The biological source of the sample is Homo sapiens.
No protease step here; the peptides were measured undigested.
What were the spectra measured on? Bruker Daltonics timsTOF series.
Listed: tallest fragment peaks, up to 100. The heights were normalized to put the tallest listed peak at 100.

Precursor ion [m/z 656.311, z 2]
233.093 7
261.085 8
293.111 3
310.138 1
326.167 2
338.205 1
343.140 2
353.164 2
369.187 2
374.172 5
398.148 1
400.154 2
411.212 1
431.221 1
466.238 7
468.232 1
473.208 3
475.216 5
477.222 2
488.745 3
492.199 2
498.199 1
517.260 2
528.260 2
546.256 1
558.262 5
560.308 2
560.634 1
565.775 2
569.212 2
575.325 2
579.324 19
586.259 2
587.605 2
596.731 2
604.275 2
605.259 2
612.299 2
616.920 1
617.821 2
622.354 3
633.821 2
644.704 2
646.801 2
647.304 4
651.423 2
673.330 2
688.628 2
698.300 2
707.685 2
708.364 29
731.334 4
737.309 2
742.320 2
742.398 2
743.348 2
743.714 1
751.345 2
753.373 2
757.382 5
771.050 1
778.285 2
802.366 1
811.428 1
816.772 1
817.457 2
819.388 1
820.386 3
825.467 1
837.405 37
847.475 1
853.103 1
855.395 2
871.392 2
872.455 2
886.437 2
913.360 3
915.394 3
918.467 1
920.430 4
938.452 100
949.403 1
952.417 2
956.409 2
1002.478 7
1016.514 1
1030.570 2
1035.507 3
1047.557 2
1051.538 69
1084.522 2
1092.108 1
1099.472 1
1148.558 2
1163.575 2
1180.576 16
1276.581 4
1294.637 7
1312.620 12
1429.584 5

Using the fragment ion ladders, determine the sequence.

The precursor's neutral mass is 1310.607 Da, given m/z 656.311 and charge 2+.

For the y series, read from the C-terminus and start from water plus a proton (19.018):
y2 310.138: +291.120 = a gap consistent with Q + Y
y3 466.238: +156.100 = R
y4 579.324: +113.086 = L/I
y5 708.364: +129.040 = E
y6 837.405: +129.041 = E
y7 938.452: +101.047 = T
y8 1051.538: +113.086 = L/I
y9 1180.576: +129.038 = E
Whole peptide (MH+) minus the last y ion: 131.04 = M

b ions: N-terminus first, starting mass one proton (1.007):
b? 374.172: +373.165 = a gap that this step does not resolve
b? 475.216: +101.044 = T
b? 1002.478: +527.262 = a gap that this step does not resolve
Step from the final b ion to the whole peptide (MH+ - H2O): 291.13 = a gap consistent with Q + Y

Together the steps give MELTEELR(291.120 Da), with each open stretch written as its mass. I and L are not distinguished.

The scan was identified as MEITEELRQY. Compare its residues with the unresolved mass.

Gap 291.120 -> QY (291.122)
Total: 1310.618 Da calculated, 1310.607 Da from the precursor.

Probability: 99%
Peak identities: 310.14: y2 | 466.24: y3 | 579.32: y4 | 708.36: y5 | 837.41: y6 | 938.45: y7 | 1051.54: y8 | 1180.58: y9 | 374.17: b3 | 475.22: b4 | 1002.48: b8 | 565.78: b9²⁺ | 293.11: y2-NH3 | 819.39: y6-H2O | 820.39: y6-NH3 | 233.09: a2 | 647.30: precursor-H2O²⁺